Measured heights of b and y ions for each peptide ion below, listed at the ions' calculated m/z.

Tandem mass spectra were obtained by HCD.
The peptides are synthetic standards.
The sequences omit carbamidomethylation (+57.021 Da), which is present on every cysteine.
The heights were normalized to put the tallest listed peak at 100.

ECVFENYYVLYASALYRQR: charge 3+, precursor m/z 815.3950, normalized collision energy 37
mass=1028.518, height=100 (y16 2+)
mass=290.081, height=73 (b2)
mass=890.462, height=69 (y14 2+)
mass=954.984, height=52 (y15 2+)
mass=751.909, height=39 (y12 2+)
mass=833.441, height=38 (y13 2+)
mass=175.119, height=33 (y1)
mass=1078.052, height=30 (y17 2+)
mass=620.844, height=27 (y10 2+)
mass=670.378, height=26 (y11 2+)
mass=1127.596, height=19 (y9)
mass=389.149, height=18 (b3)
mass=964.532, height=18 (y8)
mass=1240.680, height=17 (y10)
mass=564.301, height=14 (y9 2+)
mass=303.178, height=12 (y2)
mass=893.495, height=9 (y7)
mass=806.463, height=8 (y6)
mass=1339.748, height=8 (y11)
mass=482.770, height=7 (y8 2+)
mass=447.251, height=4 (y7 2+)
mass=622.342, height=4 (y4)
mass=735.426, height=4 (y5)
mass=1502.811, height=4 (y12)

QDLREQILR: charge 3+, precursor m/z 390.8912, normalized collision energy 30
mass=175.119, height=100 (y1)
mass=464.290, height=96 (y7 2+)
mass=288.203, height=77 (y2)
mass=521.804, height=41 (y8 2+)
mass=407.748, height=40 (y6 2+)
mass=401.287, height=39 (y3)
mass=642.321, height=24 (b5)
mass=658.388, height=14 (y5)
mass=529.346, height=12 (y4)
mass=244.093, height=5 (b2)
mass=498.777, height=5 (b8 2+)

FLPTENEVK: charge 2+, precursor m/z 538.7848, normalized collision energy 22
mass=408.709, height=100 (y7 2+)
mass=816.410, height=35 (y7)
mass=261.160, height=17 (b2)
mass=465.251, height=1 (y8 2+)
mass=719.357, height=1 (y6)

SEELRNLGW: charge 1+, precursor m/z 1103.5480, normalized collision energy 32
mass=758.431, height=100 (y6)
mass=346.124, height=52 (b3)
mass=887.473, height=49 (y7)
mass=615.310, height=41 (b5)
mass=729.353, height=20 (b6)
mass=217.082, height=19 (b2)
mass=842.437, height=14 (b7)
mass=645.347, height=12 (y5)
mass=459.209, height=11 (b4)
mass=899.458, height=11 (b8)

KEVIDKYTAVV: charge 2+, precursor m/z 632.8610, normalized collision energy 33
mass=357.213, height=100 (b3)
mass=217.155, height=90 (y2)
mass=470.297, height=80 (b4)
mass=118.086, height=70 (y1)
mass=585.324, height=65 (b5)
mass=258.145, height=60 (b2)
mass=524.787, height=60 (b9 2+)
mass=1048.567, height=60 (b9)
mass=574.322, height=55 (b10 2+)
mass=713.419, height=40 (b6)
mass=876.483, height=25 (b7)
mass=552.303, height=20 (y5)
mass=1007.577, height=20 (y9)
mass=489.269, height=15 (b8 2+)
mass=680.398, height=15 (y6)
mass=795.425, height=15 (y7)
mass=908.509, height=15 (y8)
mass=977.530, height=15 (b8)
mass=1136.620, height=15 (y10)
mass=438.745, height=10 (b7 2+)
mass=1147.636, height=10 (b10)
mass=288.192, height=5 (y3)

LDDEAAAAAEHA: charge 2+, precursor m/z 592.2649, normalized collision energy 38
mass=227.114, height=100 (y2)
mass=344.145, height=33 (b3)
mass=229.118, height=29 (b2)
mass=427.194, height=26 (y4)
mass=498.231, height=23 (y5)
mass=569.268, height=23 (y6)
mass=356.156, height=22 (y3)
mass=640.305, height=21 (y7)
mass=711.342, height=13 (y8)
mass=955.412, height=5 (y10)
mass=1070.438, height=4 (y11)
mass=473.188, height=3 (b4)
mass=840.385, height=3 (y9)
mass=544.225, height=1 (b5)

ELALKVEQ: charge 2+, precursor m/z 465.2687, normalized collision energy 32
mass=503.282, height=100 (y4)
mass=687.404, height=100 (y6)
mass=616.366, height=64 (y5)
mass=147.076, height=63 (y1)
mass=243.134, height=57 (b2)
mass=276.119, height=15 (y2)
mass=375.187, height=12 (y3)
mass=314.171, height=9 (b3)
mass=783.461, height=6 (b7)
mass=800.488, height=6 (y7)
mass=654.419, height=5 (b6)
mass=344.205, height=4 (y6 2+)